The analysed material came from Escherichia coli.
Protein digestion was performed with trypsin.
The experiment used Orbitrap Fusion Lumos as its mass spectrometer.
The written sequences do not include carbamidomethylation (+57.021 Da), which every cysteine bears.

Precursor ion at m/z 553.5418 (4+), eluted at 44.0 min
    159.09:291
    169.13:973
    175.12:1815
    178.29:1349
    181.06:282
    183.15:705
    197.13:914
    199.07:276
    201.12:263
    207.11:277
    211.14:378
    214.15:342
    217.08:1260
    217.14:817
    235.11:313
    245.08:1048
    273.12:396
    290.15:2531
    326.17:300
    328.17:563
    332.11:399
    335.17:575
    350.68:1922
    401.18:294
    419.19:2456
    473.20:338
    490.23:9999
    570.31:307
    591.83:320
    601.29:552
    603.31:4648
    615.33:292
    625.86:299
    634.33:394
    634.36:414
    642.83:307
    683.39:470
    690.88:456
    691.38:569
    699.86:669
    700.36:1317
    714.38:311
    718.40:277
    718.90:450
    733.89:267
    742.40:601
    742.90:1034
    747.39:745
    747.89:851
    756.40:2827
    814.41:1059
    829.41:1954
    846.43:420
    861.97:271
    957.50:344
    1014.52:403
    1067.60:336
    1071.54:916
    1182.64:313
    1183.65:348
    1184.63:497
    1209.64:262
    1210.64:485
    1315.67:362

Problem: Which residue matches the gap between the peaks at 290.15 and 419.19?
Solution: The difference is 129.04, which corresponds to glutamate (E), residue mass 129.04.

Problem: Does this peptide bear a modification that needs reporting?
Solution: No reportable modification.

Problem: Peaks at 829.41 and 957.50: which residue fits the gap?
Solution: A difference of 128.09 is observed; it matches lysine (K), residue mass 128.09.

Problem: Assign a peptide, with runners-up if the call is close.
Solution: DESIRLDKPVMLGGPLAEDR
Estimated confidence: almost certain
Not ruled out: none close

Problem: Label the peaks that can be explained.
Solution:
y1 +R 175.12
y2 +D 290.15
y3 +E 419.19
y4 +A 490.23
y5 +L 603.31
y6 +P 700.36
y6++ 350.68
y8 +GG 814.41
b2 +DE 245.08
b3 +S 332.11
b5 +IR 601.29
b6 +L 714.38
b7 +D 829.41
b8 +K 957.50
b11++ +PVM 642.83
b14++ +LGG 756.40
y2-NH3 273.12
y3-H2O 401.18
y4-NH3 473.20
b14-H2O++ 747.39
a2 217.08
internal PV-CO 169.13
internal PL-CO 183.15
internal PV 197.13
internal SI 201.12
internal PL 211.14
internal PVM 328.17
b14-H2O++ isotope 747.89